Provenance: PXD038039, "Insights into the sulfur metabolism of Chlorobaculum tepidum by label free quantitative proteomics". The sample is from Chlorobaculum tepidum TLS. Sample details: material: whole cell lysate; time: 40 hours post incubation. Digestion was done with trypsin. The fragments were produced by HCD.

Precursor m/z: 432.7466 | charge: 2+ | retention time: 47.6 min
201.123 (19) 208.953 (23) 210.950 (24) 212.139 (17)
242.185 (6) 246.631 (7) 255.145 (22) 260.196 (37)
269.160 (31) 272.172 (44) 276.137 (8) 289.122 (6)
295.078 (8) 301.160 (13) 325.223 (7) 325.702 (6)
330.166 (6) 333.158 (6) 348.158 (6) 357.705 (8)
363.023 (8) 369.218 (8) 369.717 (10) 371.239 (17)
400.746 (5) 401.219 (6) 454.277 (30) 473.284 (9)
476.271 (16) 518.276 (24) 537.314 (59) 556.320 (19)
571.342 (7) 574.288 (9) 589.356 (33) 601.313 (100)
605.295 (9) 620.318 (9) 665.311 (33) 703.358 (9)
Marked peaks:
260.196 y2
476.271 y4
589.356 y5
276.137 b2
605.295 b5
242.185 y2-H2O
571.342 y5-H2O
212.139 b2-CH4SO
325.223 b3-CH4SO
400.746 parent-CH4SO++
Proposed sequence: M(ox)KLSELK (0.85); alternatively something else (0.15)
Mods: oxidation on M1 | Precursor mass error: +0.0 ppm | Matched intensity: 20% | Backbone bonds with an ion: 3 of 6 | Residues whose order the peaks leave open: M1-K2, S4-E5, L6-K7
Another precursor seems to contribute: SIM(ox)M(ox)VPR [z=2] - b2 201.123, y2 272.172, b3 348.158, y3 371.239, y4 518.276, y5 665.311